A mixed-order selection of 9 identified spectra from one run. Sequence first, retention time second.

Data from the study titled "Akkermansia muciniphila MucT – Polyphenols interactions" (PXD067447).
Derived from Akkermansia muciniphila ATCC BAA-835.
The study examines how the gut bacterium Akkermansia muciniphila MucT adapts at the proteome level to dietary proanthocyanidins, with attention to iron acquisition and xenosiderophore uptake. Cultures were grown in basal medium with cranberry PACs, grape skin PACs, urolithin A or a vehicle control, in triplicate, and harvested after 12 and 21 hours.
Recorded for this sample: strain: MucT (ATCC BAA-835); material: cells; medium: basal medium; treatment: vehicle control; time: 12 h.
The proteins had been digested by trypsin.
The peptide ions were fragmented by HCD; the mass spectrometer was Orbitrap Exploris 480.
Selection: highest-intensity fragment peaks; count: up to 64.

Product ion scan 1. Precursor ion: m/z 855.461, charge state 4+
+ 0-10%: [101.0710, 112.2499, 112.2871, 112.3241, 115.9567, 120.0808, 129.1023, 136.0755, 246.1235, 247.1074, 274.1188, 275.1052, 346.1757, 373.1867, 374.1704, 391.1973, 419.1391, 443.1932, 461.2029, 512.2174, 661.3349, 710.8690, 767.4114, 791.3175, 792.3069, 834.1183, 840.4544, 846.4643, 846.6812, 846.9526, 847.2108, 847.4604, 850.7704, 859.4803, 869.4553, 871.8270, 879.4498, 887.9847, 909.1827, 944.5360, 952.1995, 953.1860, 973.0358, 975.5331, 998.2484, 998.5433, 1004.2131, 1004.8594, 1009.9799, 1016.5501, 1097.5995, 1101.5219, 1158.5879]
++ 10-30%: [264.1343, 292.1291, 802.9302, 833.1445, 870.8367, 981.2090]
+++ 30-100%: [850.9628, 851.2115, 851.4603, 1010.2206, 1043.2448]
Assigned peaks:
  661.3349 y13++
  710.8690 y14++
  767.4114 y15++
  802.9302 y16++
  859.4803 y17++
  887.9847 y18++
  944.5360 y19++
  973.0358 y20++
  1016.5501 y21++
  833.1445 y25+++
  870.8367 y26+++
  909.1827 y27+++
  952.1995 y28+++
  981.2090 y29+++
  1010.2206 y30+++
  1043.2448 y31+++
  1097.5995 y32+++
  292.1291 b2
  391.1973 b3
  851.4603 b16++
  274.1188 b2-H2O
  275.1052 b2-NH3
  373.1867 b3-H2O
  374.1704 b3-NH3
  461.2029 b4-NH3
  791.3175 b7-H2O
  792.3069 b7-NH3
  101.0710 a1
  264.1343 a2
  850.9628 precursor-H2O++++
  851.2115 precursor-NH3++++
  136.0755 Y immonium
ID: QYVSSEDIPRVLSGLGIAIVSTSRGVMTGAQAR
Confidence: almost certain
Elution time: 52.8 minutes

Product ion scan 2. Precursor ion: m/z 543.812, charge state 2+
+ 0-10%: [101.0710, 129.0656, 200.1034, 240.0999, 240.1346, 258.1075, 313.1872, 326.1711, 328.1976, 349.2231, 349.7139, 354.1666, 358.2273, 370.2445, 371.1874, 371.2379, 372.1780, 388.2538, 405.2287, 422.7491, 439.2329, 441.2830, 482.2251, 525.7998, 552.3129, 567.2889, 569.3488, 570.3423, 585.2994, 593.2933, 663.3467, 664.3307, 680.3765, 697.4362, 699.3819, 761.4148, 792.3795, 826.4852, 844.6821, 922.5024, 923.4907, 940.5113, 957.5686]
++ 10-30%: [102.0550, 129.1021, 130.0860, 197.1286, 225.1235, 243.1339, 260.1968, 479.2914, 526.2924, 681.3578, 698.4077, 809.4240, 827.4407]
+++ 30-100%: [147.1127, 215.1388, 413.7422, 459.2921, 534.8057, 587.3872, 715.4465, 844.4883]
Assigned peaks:
  147.1127 y1
  260.1968 y2
  388.2538 y3
  459.2921 y4
  587.3872 y5
  715.4465 y6
  358.2273 y6++
  844.4883 y7
  422.7491 y7++
  957.5686 y8
  479.2914 y8++
  243.1339 b2
  372.1780 b3
  940.5113 b8
  129.1021 y1-H2O
  130.0860 y1-NH3
  370.2445 y3-H2O
  441.2830 y4-H2O
  349.7139 y6-NH3++
  826.4852 y7-H2O
  413.7422 y7-H2O++
  225.1235 b2-H2O
  354.1666 b3-H2O
  482.2251 b4-H2O
  681.3578 b6-H2O
  809.4240 b7-H2O
  922.5024 b8-H2O
  923.4907 b8-NH3
  102.0550 a1
  215.1388 a2
  534.8057 precursor-H2O++
  200.1034 int AQ
  240.0999 int EQ-H2O
  258.1075 int EQ
  313.1872 int AQI
  328.1976 int QKA
  101.0710 Q immonium
ID: ELEQKAQIK
Confidence: almost certain
Elution time: 8.7 minutes

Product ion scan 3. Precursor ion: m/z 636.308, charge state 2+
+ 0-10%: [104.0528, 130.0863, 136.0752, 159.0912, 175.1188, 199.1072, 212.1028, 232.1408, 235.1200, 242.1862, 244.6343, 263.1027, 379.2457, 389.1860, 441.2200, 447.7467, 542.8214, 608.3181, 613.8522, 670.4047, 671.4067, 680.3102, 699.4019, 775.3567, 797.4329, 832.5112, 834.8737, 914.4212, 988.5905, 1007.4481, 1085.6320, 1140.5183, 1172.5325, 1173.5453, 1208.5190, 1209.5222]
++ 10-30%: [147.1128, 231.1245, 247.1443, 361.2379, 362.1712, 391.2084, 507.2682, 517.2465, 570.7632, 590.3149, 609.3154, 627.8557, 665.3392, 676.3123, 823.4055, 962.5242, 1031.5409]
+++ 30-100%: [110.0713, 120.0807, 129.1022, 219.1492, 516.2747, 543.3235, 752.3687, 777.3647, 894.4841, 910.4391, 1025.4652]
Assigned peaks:
  175.1188 y1
  232.1408 y2
  507.2682 y4
  608.3181 y5
  665.3392 y6
  752.3687 y7
  823.4055 y8
  910.4391 y9
  1025.4652 y10
  1172.5325 y11
  247.1443 b2
  362.1712 b3
  1007.4481 y10-H2O
  219.1492 a2
  120.0807 F immonium
  1173.5453 y11 13C
ID: VFDSASGTFQGR
Confidence: almost certain
Probable second peptide in the scan: MKNQEIHLPTPNPEHPYGGGNGR, 4+, precursor 636.56. Ions: y6 517.2465, y7 680.3102, y8 777.3647, y9 914.4212, y11 1140.5183
Elution time: 20.1 minutes

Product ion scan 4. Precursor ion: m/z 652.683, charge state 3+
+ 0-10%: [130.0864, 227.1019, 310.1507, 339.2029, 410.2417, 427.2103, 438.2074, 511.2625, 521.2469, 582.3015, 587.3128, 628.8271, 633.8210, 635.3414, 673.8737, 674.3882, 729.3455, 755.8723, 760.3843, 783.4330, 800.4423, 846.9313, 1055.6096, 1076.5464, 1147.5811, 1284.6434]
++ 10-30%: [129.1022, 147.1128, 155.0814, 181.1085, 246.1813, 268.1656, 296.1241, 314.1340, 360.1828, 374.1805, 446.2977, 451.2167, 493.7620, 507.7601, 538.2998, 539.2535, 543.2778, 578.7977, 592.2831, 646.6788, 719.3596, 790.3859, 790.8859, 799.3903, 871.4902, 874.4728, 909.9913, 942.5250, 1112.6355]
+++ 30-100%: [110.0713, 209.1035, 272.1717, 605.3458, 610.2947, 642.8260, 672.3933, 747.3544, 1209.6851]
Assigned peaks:
  147.1128 y1
  246.1813 y2
  446.2977 y4
  672.3933 y6
  871.4902 y8
  942.5250 y9
  1055.6096 y10
  1112.6355 y11
  1209.6851 y12
  605.3458 y12++
  673.8737 y13++
  874.4728 y17++
  909.9913 y18++
  209.1035 b2
  310.1507 b3
  438.2074 b4
  539.2535 b5
  610.2947 b6
  747.3544 b7
  374.1805 b7++
  451.2167 b9++
  507.7601 b10++
  543.2778 b11++
  578.7977 b12++
  1284.6434 b13
  642.8260 b13++
  755.8723 b15++
  799.3903 b16++
  129.1022 y1-H2O
  130.0864 y1-NH3
  521.2469 b5-H2O
  592.2831 b6-H2O
  729.3455 b7-H2O
  633.8210 b13-H2O++
  790.3859 b16-H2O++
  846.9313 b17-H2O++
  181.1085 a2
  511.2625 a5
  582.3015 a6
  719.3596 a7
  646.6788 precursor-H2O+++
  155.0814 int PG
  227.1019 int PE
  268.1656 int PGL
  296.1241 int PES-H2O
  314.1340 int PES
  339.2029 int PGLA
  410.2417 int PGLAA
  538.2998 int PGLAAQ
  110.0713 H immonium
  790.8859 b16-H2O++ 13C
ID: HATQTAHPGLAAQPESIVK
Confidence: almost certain
Elution time: 15.6 minutes

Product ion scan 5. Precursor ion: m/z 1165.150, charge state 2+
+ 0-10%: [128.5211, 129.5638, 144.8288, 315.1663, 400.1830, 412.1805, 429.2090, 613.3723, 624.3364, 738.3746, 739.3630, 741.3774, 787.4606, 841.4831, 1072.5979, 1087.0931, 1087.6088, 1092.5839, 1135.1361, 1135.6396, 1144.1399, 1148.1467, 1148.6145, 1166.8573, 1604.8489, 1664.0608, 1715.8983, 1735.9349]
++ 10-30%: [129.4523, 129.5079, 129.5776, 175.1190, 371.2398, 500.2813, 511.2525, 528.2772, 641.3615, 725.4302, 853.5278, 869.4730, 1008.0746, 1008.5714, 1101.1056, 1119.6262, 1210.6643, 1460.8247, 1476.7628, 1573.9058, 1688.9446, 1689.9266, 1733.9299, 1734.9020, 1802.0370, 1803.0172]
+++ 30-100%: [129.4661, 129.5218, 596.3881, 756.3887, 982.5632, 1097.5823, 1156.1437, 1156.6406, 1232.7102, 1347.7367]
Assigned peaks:
  175.1190 y1
  371.2398 y3
  596.3881 y5
  725.4302 y6
  853.5278 y7
  1119.6262 y9
  1232.7102 y10
  1460.8247 y12
  1573.9058 y13
  787.4606 y13++
  1688.9446 y14
  1008.0746 y17++
  1072.5979 y18++
  1101.1056 y19++
  315.1663 b3
  429.2090 b4
  528.2772 b5
  641.3615 b6
  756.3887 b7
  869.4730 b8
  982.5632 b9
  1097.5823 b10
  1210.6643 b11
  1347.7367 b12
  1476.7628 b13
  1604.8489 b14
  1092.5839 y19-NH3++
  412.1805 b4-NH3
  511.2525 b5-NH3
  624.3364 b6-NH3
  738.3746 b7-H2O
  739.3630 b7-NH3
  1715.8983 b15-H2O
  500.2813 a5
  841.4831 a8
  1156.1437 precursor-H2O++
  1156.6406 precursor-NH3++
  400.1830 int GENV
  1008.5714 y17++ 13C
ID: KGENVIDILDLHEKEPKPVR
Confidence: almost certain
Elution time: 26.3 minutes

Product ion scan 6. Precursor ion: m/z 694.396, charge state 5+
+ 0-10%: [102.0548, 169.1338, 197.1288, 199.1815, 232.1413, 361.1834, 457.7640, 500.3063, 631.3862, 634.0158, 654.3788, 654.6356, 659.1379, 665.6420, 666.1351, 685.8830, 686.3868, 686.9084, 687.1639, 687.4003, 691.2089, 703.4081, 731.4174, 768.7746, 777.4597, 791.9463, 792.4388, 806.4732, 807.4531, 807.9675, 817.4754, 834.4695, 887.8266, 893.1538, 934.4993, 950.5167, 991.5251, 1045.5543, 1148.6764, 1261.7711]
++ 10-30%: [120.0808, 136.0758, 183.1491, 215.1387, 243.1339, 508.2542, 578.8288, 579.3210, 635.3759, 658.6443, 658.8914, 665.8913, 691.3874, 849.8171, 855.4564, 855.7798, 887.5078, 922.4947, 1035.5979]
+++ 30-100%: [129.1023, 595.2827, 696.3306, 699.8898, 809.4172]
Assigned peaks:
  232.1413 y2
  361.1834 y3
  508.2542 y4
  595.2827 y5
  696.3306 y6
  809.4172 y7
  922.4947 y8
  703.4081 y12++
  1035.5979 y18++
  777.4597 b7
  457.7640 b8++
  578.8288 b10++
  635.3759 b11++
  699.8898 b12++
  791.9463 b14++
  768.7746 b20+++
  806.4732 b21+++
  691.3874 b12-NH3++
  197.1288 int IT-H2O
  215.1387 int IT
  243.1339 int IE
  102.0548 E immonium
  120.0808 F immonium
ID: KLALVHDHIEIEPSPIRNKILEIITSFEGR
Confidence: almost certain
Elution time: 46.5 minutes

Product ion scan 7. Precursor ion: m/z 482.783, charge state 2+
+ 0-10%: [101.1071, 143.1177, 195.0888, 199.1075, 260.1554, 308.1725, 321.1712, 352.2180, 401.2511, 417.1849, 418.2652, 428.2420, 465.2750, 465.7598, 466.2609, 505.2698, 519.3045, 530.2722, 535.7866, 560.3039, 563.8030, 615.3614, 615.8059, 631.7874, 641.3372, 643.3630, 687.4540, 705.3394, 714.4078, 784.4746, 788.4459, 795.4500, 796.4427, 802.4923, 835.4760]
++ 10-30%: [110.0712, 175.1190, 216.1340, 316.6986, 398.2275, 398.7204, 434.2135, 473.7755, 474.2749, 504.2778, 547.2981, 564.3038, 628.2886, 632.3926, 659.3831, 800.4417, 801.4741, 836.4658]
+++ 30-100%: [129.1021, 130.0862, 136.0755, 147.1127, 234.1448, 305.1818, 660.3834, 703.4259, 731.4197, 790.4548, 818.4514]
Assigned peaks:
  147.1127 y1
  234.1448 y2
  305.1818 y3
  418.2652 y4
  687.4540 y6
  401.2511 y7++
  434.2135 b3
  547.2981 b4
  660.3834 b5
  731.4197 b6
  818.4514 b7
  129.1021 y1-H2O
  130.0862 y1-NH3
  216.1340 y2-H2O
  784.4746 y7-NH3
  417.1849 b3-NH3
  530.2722 b4-NH3
  800.4417 b7-H2O
  519.3045 a4
  703.4259 a6
  790.4548 a7
  473.7755 precursor-H2O++
  101.1071 K immonium
  136.0755 Y immonium
ID: YNRLLASK
Confidence: almost certain
Elution time: 10.9 minutes

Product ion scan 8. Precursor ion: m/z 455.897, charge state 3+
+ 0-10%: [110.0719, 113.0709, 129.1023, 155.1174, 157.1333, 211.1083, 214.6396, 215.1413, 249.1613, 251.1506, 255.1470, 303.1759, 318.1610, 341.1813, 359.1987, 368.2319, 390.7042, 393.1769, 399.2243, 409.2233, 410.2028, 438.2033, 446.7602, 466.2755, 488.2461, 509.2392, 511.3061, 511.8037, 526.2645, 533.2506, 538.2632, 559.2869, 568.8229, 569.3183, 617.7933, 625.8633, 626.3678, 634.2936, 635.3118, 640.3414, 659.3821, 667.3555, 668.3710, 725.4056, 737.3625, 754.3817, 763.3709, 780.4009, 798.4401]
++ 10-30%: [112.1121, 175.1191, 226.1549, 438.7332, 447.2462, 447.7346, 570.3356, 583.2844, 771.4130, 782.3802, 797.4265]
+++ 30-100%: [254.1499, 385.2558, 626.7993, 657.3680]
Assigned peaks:
  175.1191 y1
  488.2461 y4
  559.2869 y5
  583.2844 y10++
  626.7993 y11++
  255.1470 y2-NH3
  617.7933 y11-H2O++
ID: LSERFSSAESPR
Confidence: almost certain
Elution time: 13.3 minutes

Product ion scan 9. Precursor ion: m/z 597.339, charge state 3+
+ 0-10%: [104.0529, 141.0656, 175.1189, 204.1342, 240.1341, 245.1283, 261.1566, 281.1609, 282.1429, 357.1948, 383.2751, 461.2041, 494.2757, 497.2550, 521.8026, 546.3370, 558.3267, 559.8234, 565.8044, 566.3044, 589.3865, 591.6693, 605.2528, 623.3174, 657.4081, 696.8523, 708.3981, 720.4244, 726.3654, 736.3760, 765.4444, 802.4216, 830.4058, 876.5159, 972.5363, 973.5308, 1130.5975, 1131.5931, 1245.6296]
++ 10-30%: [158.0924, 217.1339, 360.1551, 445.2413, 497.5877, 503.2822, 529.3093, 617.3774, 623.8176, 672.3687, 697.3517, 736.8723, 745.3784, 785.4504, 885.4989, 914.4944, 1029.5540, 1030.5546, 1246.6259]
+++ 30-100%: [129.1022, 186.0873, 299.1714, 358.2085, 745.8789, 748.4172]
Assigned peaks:
  204.1342 y2
  261.1566 y3
  358.2085 y4
  445.2413 y5
  558.3267 y6
  672.3687 y7
  785.4504 y8
  914.4944 y9
  521.8026 y10++
  383.2751 b3
  546.3370 b4
  617.3774 b5
  748.4172 b6
  876.5159 b7
  503.2822 b8++
  559.8234 b9++
  129.1022 y1-H2O
  529.3093 b4-NH3
  494.2757 b8-H2O++
  589.3865 a5
  720.4244 a6
  104.0529 M immonium
ID: RILYAMKELNLSPGGK
Confidence: almost certain
Probable second peptide in the scan: NAIPFDTGSPMKPSGIR, 3+, precursor 596.64. Ions: y1 175.1189, b2 186.0873, b3 299.1714, y6 657.4081, y8 885.4989, y9 972.5363, y10 1029.5540, y11 1130.5975, y12 1245.6296
Elution time: 26.5 minutes